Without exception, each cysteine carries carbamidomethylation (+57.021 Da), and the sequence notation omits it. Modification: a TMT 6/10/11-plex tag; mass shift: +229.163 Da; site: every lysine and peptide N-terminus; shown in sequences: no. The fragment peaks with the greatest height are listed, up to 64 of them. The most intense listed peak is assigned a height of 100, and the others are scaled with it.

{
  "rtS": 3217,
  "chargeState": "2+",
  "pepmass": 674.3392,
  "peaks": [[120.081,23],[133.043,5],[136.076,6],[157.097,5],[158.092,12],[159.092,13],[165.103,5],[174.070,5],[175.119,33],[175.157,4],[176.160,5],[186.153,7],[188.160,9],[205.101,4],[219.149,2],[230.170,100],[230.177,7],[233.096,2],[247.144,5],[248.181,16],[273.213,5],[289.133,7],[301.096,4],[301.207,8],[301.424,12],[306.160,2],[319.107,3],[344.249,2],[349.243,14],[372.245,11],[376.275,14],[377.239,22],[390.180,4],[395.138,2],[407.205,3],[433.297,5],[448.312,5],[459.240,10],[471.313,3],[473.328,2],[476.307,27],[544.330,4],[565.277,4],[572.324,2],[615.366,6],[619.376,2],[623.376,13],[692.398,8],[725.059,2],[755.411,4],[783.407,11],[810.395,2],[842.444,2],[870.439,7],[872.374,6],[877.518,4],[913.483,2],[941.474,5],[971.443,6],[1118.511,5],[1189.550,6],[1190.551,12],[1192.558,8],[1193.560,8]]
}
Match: FVFCSATMR
Reliability: 0.90
Mods: only the fixed ones; Elemental formula: C57[13C]4H95N14[15N]O15S2; Calculated monoisotopic mass: 1346.6678 Da; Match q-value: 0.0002; Source protein: Protein SCAI (Scai, Q8C8N2); Location: 544-552
Interpreted peaks:
120.081	immonium F
133.043	immonium C(cam)
158.092	y_1-17
175.119	y_1
230.170	whole tag
289.133	y_2-17
301.096	int. CSA-18
306.160	y_2
319.107	int. CSA
349.243	a_1
377.239	b_1
390.180	y_3-17
395.138	int. FCS
407.205	y_3
448.312	a_2
476.307	b_2
565.277	y_5
623.376	b_3
755.411	a_4
783.407	b_4
842.444	a_5
870.439	b_5
872.374	y_7
913.483	a_6
941.474	b_6
971.443	y_8

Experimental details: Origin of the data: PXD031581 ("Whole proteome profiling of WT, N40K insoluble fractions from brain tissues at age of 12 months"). Source organism: Mus musculus. Protease: trypsin. The instrument was Q Exactive HF, and the fragmentation method was HCD.